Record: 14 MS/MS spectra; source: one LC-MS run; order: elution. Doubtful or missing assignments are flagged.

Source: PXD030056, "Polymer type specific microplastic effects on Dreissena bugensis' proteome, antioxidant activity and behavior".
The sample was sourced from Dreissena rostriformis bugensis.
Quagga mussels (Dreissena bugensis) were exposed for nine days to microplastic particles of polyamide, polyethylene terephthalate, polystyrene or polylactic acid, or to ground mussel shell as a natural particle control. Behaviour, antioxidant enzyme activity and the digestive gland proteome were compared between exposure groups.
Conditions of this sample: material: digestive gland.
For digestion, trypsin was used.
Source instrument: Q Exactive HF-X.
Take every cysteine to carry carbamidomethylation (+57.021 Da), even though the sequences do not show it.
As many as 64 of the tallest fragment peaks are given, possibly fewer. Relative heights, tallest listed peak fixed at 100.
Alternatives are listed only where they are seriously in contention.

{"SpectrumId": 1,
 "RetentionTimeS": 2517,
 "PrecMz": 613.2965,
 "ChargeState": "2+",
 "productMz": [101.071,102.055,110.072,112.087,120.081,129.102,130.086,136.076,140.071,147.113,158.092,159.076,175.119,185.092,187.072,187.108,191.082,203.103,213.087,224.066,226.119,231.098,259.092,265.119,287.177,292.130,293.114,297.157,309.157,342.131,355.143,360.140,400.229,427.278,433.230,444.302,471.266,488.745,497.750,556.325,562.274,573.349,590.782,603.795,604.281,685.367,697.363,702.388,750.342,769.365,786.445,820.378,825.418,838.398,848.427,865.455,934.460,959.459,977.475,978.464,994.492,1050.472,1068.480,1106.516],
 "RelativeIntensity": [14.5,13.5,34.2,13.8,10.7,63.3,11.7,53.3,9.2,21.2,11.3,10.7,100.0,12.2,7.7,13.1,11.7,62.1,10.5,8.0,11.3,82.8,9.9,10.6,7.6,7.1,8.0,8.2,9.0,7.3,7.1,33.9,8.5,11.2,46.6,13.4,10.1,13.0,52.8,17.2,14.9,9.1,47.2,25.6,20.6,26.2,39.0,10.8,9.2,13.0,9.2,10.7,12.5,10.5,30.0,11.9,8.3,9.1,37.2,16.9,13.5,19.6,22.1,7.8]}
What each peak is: y1 at 175.12, y3 at 444.30, y4 at 573.35, y4++ at 287.18, y5 at 702.39, y6 at 865.46, y6++ at 433.23, y7 at 994.49, y7++ at 497.75, y8++ at 562.27, b2 at 231.10, b3 at 360.14, b8 at 1050.47, y1-NH3 at 158.09, y3-NH3 at 427.28, y4-NH3 at 556.33, y5-NH3 at 685.37, y6-NH3 at 848.43, y7-NH3 at 977.48, y7-H2O++ at 488.75, y8-NH3 at 1106.52, b2-H2O at 213.09, b3-H2O at 342.13, a2 at 203.10, precursor-H2O++ at 603.80, precursor-NH3++ at 604.28, int EE at 259.09, int EY-CO at 265.12, int EY at 293.11, immonium E at 102.06, immonium R-NH3 at 112.09, immonium Y at 136.08
Hits:
- TEEYEELRR isolated at M+1 (0.99)
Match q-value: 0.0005 | Measured neutral mass: 1224.578 Da (M+1 peak)

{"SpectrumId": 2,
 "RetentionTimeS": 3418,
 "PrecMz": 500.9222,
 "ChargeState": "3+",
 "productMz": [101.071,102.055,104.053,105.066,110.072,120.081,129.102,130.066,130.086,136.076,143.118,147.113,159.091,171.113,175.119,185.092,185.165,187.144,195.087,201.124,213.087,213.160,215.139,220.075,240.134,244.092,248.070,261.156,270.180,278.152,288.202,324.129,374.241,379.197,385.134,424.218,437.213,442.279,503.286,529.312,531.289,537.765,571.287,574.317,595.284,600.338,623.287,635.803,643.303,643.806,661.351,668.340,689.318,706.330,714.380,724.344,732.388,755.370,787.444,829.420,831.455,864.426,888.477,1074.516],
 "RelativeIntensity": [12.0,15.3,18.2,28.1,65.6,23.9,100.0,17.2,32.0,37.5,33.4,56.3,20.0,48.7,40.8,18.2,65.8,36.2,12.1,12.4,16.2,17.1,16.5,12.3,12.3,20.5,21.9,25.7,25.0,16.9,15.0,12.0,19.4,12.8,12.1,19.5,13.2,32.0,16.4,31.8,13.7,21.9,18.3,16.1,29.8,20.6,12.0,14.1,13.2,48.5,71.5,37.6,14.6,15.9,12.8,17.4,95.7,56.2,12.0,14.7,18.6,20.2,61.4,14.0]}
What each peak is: y1 at 175.12, y4 at 442.28, y5 at 529.31, y12++ at 643.30, b2 at 213.16, a2 at 185.17, immonium E at 102.06, y12++ isotope at 643.81
Hits:
- VLPDGDDEKSPIGR isolated at M+3 (0.50)
Measured neutral mass: 1499.745 Da (M+3 peak)

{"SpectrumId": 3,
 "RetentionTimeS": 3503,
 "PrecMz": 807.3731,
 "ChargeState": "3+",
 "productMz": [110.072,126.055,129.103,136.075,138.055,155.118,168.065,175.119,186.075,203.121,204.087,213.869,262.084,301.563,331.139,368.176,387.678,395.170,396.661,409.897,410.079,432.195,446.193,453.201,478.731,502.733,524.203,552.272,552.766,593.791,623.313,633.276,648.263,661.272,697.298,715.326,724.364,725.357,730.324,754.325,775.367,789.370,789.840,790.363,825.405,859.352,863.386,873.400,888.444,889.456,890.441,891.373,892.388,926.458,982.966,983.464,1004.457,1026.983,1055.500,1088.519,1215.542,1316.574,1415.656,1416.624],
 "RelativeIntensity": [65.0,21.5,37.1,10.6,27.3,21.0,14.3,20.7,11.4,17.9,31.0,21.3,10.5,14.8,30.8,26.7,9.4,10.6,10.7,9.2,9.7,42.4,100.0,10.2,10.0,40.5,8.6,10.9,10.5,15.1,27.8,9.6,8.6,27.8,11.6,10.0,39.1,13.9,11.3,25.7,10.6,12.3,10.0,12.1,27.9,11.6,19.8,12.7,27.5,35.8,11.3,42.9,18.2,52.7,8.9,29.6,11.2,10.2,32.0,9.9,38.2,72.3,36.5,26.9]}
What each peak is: y1 at 175.12, y5 at 623.31, y6 at 724.36, y7 at 825.41, y8 at 926.46, y9 at 1055.50, y10 at 1215.54, y11 at 1316.57, y12 at 1415.66, b3 at 368.18, b6 at 697.30, b7 at 754.33, b8 at 891.37, b8++ at 446.19, b9 at 1004.46, b9++ at 502.73, b10++ at 552.27, b11-H2O++ at 593.79, a2 at 203.12, a8 at 863.39, int TC at 262.08, int AEGH at 395.17, immonium H at 110.07, immonium Y at 136.08
Hits:
- VMHEAEGHIVTCETTTGEVYR isolated at M+1 (0.99)
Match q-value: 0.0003 | Measured neutral mass: 2419.097 Da (M+1 peak)

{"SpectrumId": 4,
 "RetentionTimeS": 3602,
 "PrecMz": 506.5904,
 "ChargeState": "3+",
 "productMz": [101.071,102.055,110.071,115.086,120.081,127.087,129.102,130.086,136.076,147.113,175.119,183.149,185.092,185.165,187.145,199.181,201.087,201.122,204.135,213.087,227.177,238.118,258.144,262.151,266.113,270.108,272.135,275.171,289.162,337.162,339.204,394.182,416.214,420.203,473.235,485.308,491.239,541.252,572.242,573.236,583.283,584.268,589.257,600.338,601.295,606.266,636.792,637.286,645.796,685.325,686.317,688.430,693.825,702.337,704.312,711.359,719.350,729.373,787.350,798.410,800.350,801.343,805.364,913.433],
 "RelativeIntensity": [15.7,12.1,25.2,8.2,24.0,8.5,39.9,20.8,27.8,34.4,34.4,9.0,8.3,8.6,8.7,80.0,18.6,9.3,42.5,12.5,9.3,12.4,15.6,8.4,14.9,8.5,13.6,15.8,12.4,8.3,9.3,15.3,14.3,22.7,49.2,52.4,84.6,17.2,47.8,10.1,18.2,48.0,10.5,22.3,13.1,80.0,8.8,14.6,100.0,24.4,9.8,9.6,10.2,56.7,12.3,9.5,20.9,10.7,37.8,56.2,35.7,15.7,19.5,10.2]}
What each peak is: y1 at 175.12, y2 at 289.16, y3 at 420.20, y4 at 491.24, y5 at 606.27, y6 at 719.35, y11++ at 645.80, y12++ at 702.34, b2 at 227.18, b7 at 798.41, y2-NH3 at 272.14, y11-H2O++ at 636.79, y11-NH3++ at 637.29, y12-NH3++ at 693.83, a2 at 199.18, immonium E at 102.06
Hits:
- LIGRENDLDAMNR isolated at M+1 (0.99)
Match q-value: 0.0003 | Measured neutral mass: 1516.749 Da (M+1 peak)

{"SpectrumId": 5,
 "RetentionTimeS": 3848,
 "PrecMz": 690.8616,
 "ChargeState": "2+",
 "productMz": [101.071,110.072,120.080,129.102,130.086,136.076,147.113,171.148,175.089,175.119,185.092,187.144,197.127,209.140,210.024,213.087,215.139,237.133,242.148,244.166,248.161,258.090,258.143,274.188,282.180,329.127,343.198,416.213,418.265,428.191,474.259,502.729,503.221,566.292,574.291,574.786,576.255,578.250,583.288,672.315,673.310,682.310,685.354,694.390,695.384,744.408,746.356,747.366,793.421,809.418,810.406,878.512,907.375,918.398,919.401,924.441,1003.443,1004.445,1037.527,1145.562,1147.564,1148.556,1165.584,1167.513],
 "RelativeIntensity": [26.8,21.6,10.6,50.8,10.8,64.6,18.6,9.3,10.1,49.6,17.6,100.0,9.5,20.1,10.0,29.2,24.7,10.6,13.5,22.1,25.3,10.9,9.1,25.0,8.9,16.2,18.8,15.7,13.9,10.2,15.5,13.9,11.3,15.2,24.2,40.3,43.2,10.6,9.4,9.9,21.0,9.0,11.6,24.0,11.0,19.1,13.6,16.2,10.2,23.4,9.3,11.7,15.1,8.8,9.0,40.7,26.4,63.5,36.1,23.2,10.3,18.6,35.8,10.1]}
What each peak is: y1 at 175.12, y2 at 274.19, y4 at 566.29, y5 at 694.39, y6 at 809.42, y7 at 924.44, y8 at 1037.53, y9 at 1165.58, b2 at 215.14, b3 at 343.20, y9-NH3 at 1148.56, y9-H2O++ at 574.29, y9-NH3++ at 574.79, b2-H2O at 197.13, a2 at 187.14, int IQ at 242.15, immonium Q at 101.07, immonium Y at 136.08
Hits:
- TIQLDDKYEVR isolated at M+1 (0.99)
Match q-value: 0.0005 | Measured neutral mass: 1379.709 Da (M+1 peak)

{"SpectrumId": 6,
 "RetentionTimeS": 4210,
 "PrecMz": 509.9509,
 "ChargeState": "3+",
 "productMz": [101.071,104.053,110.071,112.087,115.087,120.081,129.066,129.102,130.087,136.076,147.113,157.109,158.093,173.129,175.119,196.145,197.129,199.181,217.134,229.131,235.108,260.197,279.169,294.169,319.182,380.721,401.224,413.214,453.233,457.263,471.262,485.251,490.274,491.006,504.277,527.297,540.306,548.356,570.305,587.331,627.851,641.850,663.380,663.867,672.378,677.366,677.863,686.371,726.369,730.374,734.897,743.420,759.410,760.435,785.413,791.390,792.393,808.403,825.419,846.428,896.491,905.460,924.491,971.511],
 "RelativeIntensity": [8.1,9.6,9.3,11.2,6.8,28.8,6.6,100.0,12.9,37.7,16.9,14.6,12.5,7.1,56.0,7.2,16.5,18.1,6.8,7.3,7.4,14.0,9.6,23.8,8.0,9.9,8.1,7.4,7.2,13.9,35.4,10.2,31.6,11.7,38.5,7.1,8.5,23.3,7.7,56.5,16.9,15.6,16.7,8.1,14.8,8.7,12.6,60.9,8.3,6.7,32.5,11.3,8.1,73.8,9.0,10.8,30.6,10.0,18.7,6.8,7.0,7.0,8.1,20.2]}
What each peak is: y1 at 175.12, y4 at 490.27, y5 at 587.33, y5++ at 294.17, y7 at 743.42, y9 at 971.51, y12++ at 686.37, b3 at 401.22, b4++ at 279.17, b6 at 785.41, b8++ at 471.26, b11++ at 641.85, b12++ at 677.37, y1-H2O at 157.11, y1-NH3 at 158.09, y2-NH3 at 229.13, y5-NH3 at 570.31, y12-NH3++ at 677.86, b4-NH3 at 540.31, b5-NH3++ at 319.18, b7-NH3 at 825.42, b7-NH3++ at 413.21, b8-NH3 at 924.49, precursor-NH3+++ at 504.28, int VP at 197.13, immonium M at 104.05, immonium R-NH3 at 112.09, immonium F at 120.08
Hits:
- RPFRPMGVPPFAR (0.99)
Error: +1.1 ppm | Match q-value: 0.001 | Measured neutral mass: 1526.831 Da

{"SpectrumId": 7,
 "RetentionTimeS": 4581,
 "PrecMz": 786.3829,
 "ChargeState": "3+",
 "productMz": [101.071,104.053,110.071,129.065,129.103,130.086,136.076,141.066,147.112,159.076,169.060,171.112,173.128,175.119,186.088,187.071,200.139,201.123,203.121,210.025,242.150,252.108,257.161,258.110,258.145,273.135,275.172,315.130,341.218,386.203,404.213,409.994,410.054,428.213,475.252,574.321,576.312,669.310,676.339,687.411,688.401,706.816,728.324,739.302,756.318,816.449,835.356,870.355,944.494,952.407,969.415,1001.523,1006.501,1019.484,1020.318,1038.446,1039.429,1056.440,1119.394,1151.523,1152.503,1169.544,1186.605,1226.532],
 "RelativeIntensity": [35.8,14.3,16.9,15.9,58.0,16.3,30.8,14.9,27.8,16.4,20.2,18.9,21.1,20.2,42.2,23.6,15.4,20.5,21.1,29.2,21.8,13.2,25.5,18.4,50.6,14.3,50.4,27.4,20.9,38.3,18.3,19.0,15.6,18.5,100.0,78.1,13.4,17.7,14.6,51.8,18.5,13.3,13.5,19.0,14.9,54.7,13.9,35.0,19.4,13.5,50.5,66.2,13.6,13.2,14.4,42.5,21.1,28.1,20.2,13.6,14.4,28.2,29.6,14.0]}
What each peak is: y1 at 147.11, y2 at 275.17, y3 at 404.21, y4 at 475.25, y5 at 574.32, y6 at 687.41, y7 at 816.45, y8 at 944.49, y9 at 1001.52, y11 at 1186.61, b2 at 187.07, b7 at 756.32, b8 at 870.36, b9 at 969.42, b10 at 1056.44, b11 at 1169.54, b12 at 1226.53, y1-H2O at 129.10, y1-NH3 at 130.09, y2-H2O at 257.16, y2-NH3 at 258.15, y3-H2O at 386.20, y19-NH3++ at 1019.48, b2-H2O at 169.06, b9-NH3 at 952.41, b10-H2O at 1038.45, b10-NH3 at 1039.43, b11-H2O at 1151.52, b11-NH3 at 1152.50, b13-NH3++ at 669.31, a2 at 159.08, int LG at 171.11, int SL-CO at 173.13, int GQ at 186.09, int SL at 201.12, int HN at 252.11, int QE at 258.11, int GQE at 315.13, int GQEI at 428.21, immonium Q at 101.07, immonium H at 110.07
Hits:
- ADNGNFHNVSLGQGQEIVAEQK isolated at M+2 (0.99)
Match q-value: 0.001 | Measured neutral mass: 2356.127 Da (M+2 peak)

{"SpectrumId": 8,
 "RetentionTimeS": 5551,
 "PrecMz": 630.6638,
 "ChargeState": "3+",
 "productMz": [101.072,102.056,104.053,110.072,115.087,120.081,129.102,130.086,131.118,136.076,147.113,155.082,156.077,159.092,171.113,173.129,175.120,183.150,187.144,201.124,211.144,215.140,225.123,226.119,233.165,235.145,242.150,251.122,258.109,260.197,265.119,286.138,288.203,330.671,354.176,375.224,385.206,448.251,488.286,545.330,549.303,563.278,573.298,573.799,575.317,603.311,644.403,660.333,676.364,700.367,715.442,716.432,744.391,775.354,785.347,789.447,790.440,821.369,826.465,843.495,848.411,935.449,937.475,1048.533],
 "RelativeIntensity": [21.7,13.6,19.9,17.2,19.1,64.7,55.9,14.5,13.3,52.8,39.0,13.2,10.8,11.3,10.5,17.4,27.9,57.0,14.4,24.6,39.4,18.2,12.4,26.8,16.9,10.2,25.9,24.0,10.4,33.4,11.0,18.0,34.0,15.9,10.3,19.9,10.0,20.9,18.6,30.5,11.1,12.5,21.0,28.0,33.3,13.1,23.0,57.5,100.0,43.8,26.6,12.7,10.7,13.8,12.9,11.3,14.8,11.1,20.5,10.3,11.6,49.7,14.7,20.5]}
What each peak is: y1 at 147.11, y2 at 260.20, y3 at 375.22, y5 at 545.33, y6 at 644.40, y7 at 715.44, y8 at 843.50, b2 at 242.15, b7 at 821.37, y1-H2O at 129.10, y1-NH3 at 130.09, y8-NH3 at 826.47, b2-NH3 at 225.12, int GLD at 286.14, int PQQ at 354.18, int VGLD at 385.21, immonium Q at 101.07, immonium E at 102.06, immonium Y at 136.08
Hits:
- LQEEYTGPQQAVGLDIK isolated at M+1 (0.99)
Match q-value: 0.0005 | Measured neutral mass: 1888.970 Da (M+1 peak)

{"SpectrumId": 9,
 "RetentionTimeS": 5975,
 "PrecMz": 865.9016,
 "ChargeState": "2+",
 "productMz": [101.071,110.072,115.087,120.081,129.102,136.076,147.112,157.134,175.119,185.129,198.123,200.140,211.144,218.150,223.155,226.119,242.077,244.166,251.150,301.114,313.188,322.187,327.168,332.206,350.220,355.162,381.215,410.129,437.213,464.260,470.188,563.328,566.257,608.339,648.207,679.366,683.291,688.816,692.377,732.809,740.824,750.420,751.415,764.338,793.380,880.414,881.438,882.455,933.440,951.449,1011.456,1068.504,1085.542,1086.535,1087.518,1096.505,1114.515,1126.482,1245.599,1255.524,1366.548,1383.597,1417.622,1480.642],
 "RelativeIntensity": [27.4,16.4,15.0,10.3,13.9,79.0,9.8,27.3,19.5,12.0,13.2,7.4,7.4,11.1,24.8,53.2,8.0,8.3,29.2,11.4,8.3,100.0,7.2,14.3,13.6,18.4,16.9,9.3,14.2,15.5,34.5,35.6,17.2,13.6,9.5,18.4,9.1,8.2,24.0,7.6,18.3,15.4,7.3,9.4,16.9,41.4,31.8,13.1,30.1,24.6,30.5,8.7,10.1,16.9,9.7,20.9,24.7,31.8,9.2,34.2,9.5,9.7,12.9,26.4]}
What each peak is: y1 at 147.11, y2 at 218.15, y3 at 381.22, y5 at 608.34, y6 at 679.37, y7 at 750.42, y10 at 1085.54, y13 at 1417.62, b2 at 185.13, b3 at 313.19, y1-H2O at 129.10, y2-H2O at 200.14, y10-NH3 at 1068.50, y14-H2O++ at 764.34, a2 at 157.13, int QGD at 301.11, immonium Q at 101.07, immonium F at 120.08, immonium Y at 136.08
Hits:
- ALQGDCGFMAANLYAK isolated at M+1 (0.98)
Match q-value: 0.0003 | Measured neutral mass: 1729.789 Da (M+1 peak)

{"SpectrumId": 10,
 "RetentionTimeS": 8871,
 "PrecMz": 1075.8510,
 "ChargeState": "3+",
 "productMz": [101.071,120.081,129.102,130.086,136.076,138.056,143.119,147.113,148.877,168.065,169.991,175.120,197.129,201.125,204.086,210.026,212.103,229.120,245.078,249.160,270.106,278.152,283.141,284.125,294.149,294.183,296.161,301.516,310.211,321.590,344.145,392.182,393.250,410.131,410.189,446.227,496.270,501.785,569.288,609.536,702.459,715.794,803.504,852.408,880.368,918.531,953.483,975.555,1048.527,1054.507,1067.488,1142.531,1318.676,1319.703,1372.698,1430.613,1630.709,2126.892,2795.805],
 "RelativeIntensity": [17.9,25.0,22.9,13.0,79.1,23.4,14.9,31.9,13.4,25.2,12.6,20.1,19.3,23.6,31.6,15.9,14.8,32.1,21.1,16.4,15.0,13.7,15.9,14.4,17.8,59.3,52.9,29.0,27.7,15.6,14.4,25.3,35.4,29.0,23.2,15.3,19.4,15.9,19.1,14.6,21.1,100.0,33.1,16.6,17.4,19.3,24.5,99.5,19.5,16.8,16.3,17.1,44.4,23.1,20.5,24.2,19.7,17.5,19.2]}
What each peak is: y1 at 147.11, y2 at 294.18, y3 at 393.25, y3++ at 197.13, y6 at 702.46, y7 at 803.50, y8 at 918.53, y9 at 975.56, y12 at 1318.68, b2 at 201.13, b5 at 496.27, b11 at 1142.53, b15 at 1630.71, y1-H2O at 129.10, y1-NH3 at 130.09, y17-NH3++ at 953.48, int TPP-H2O at 278.15, int TPP at 296.16, int PVI at 310.21, int DEV at 344.15, int YID at 392.18, immonium F at 120.08, immonium Y at 136.08
Hits:
- VTPPTPEEAGYCDNVYIDEVGDTPVIVFK isolated at M+1 (0.90)
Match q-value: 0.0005 | Measured neutral mass: 3224.531 Da (M+1 peak)

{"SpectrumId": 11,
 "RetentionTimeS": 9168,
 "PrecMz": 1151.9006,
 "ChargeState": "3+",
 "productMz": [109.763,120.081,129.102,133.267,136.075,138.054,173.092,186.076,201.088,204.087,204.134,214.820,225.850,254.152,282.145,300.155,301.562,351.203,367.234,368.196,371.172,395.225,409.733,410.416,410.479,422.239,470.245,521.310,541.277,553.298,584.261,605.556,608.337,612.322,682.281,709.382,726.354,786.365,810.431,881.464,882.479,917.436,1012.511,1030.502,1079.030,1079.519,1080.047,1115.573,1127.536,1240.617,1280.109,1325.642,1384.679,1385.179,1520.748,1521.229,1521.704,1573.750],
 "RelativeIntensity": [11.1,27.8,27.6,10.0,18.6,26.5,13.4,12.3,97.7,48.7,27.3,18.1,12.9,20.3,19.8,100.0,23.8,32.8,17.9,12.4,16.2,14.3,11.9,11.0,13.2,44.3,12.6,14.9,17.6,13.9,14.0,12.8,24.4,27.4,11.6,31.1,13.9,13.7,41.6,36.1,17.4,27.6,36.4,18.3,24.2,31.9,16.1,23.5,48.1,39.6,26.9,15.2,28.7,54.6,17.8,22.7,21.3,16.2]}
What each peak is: y2 at 204.13, y3 at 351.20, y4 at 422.24, y5 at 521.31, y6 at 608.34, y7 at 709.38, y8 at 810.43, y9 at 881.46, y10 at 1012.51, y11 at 1127.54, y12 at 1240.62, y20++ at 1030.50, y21++ at 1079.03, y27++ at 1384.68, y30++ at 1521.23, b2 at 201.09, b3 at 300.16, y1-H2O at 129.10, b3-H2O at 282.15, b4-H2O at 395.23, b6-H2O at 553.30, a2 at 173.09, int PIC at 371.17, int PICV at 470.25, int PICVA at 541.28, immonium F at 120.08, y27++ isotope at 1385.18
Hits:
- EAVLGTN[Deamidated]PICVAAPAKDGDSFVLDMATTSVAFGK (0.80)
- EAVLGTNPICVAAPAKDGDSFVLDMATTSVAFGK isolated at M+1 (0.05)
The extra dalton could be deamidation or an isotope peak.
Measured neutral mass: 3452.680 Da

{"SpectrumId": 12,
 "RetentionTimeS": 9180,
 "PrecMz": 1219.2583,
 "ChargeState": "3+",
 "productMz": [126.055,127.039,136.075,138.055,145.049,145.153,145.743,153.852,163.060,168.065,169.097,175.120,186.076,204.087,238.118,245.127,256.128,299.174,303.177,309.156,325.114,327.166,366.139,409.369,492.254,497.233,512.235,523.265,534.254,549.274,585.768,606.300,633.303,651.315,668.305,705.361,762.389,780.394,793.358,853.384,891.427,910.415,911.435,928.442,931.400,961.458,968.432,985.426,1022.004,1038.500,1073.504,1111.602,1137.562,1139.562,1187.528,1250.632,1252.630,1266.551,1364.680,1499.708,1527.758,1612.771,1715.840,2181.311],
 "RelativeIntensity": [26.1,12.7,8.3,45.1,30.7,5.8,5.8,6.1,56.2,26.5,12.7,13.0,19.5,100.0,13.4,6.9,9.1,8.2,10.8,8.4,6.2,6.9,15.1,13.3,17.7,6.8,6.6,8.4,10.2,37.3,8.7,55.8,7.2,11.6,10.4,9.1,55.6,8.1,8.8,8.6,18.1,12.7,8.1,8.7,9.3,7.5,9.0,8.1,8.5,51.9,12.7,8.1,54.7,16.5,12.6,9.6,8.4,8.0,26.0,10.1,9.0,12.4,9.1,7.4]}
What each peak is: y1 at 175.12, y4 at 492.25, y5 at 549.27, y6 at 606.30, y7 at 705.36, y8 at 762.39, y9 at 891.43, y10 at 1038.50, y11 at 1137.56, y12 at 1250.63, y13 at 1364.68, y14 at 1527.76, y16 at 1715.84, b14 at 1499.71, b15 at 1612.77, y4-NH3++ at 238.12, y18-H2O++ at 928.44, b7-NH3 at 668.31, b8-H2O at 853.38, b9-NH3 at 968.43, int PA at 169.10, int PAS at 256.13, int LGQ at 299.17, int PASA at 327.17, immonium Y at 136.08
Hits:
- VGTQGNQWNLGQTDLPASASTYNIVFEGVGGPGYR isolated at M+2 (0.90)
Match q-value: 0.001 | Measured neutral mass: 3654.753 Da (M+2 peak)

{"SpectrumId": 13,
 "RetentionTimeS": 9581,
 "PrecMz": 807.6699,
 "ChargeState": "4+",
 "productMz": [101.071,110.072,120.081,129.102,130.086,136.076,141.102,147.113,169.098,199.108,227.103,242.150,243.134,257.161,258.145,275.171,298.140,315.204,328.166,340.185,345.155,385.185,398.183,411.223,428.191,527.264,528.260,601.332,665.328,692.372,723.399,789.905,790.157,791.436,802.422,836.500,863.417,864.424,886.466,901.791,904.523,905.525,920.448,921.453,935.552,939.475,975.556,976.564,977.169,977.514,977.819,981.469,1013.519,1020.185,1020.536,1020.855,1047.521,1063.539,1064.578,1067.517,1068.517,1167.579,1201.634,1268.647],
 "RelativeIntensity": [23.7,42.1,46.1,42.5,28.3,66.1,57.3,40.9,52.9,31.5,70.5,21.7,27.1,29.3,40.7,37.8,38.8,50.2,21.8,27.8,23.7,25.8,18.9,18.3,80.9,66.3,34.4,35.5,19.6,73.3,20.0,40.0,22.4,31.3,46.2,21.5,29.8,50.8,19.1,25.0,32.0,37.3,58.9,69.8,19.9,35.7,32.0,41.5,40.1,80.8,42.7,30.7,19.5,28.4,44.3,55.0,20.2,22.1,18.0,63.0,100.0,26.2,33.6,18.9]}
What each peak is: y1 at 147.11, y2 at 275.17, y6 at 723.40, y7 at 836.50, y8 at 935.55, y9 at 1064.58, y10 at 1201.63, y10++ at 601.33, y17++ at 981.47, y23+++ at 901.79, y24+++ at 939.48, y25+++ at 977.17, y26+++ at 1020.19, b2 at 169.10, b3 at 298.14, b4 at 411.22, b18++ at 1013.52, y1-H2O at 129.10, y1-NH3 at 130.09, y2-H2O at 257.16, y2-NH3 at 258.15, a2 at 141.10, int PEL at 340.19, immonium Q at 101.07, immonium H at 110.07, immonium F at 120.08, immonium Y at 136.08
Hits:
- APELLFRPDLIGDECEGIHEVLTYAIQK isolated at M+1 (0.90)
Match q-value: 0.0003 | Measured neutral mass: 3226.650 Da (M+1 peak)

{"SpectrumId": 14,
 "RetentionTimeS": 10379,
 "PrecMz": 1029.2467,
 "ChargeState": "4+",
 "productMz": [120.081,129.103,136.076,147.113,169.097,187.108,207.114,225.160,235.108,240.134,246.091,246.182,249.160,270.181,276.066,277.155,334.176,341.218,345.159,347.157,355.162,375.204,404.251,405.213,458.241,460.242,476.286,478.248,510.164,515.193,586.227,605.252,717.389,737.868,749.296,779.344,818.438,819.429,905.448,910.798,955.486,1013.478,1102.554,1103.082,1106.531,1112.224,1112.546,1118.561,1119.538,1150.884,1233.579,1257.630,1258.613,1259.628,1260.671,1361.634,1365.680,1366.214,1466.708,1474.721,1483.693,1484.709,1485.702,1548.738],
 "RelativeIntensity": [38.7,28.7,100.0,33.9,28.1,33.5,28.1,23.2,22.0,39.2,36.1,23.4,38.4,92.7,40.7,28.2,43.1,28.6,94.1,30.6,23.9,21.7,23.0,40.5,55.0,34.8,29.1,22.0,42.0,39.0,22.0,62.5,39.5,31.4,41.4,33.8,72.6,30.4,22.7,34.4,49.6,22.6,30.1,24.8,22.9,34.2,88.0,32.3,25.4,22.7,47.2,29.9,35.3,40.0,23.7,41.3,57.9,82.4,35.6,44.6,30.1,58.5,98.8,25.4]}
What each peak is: y1 at 147.11, y2 at 246.18, y4 at 404.25, y8 at 717.39, y9 at 818.44, y10 at 955.49, y10++ at 478.25, y11 at 1118.56, y12 at 1233.58, y13 at 1361.63, y14 at 1474.72, y14++ at 737.87, y20++ at 1102.55, y24++ at 1365.68, y24+++ at 910.80, y26++ at 1466.71, y30+++ at 1112.22, b3 at 270.18, b7 at 779.34, a2 at 129.10, int PAA at 240.13, int GIY at 334.18, int NLI at 341.22, int DPAA at 355.16, int LFN at 375.20, int GIYA at 405.21, int YACD at 510.16, int PAAYSD at 605.25, immonium F at 120.08, immonium Y at 136.08
Hits:
- VGIYACDPAAYSDPDWKELFNLIIQDYHTGNAAGTVK isolated at M+1 (0.85)
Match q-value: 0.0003 | Measured neutral mass: 4112.958 Da (M+1 peak)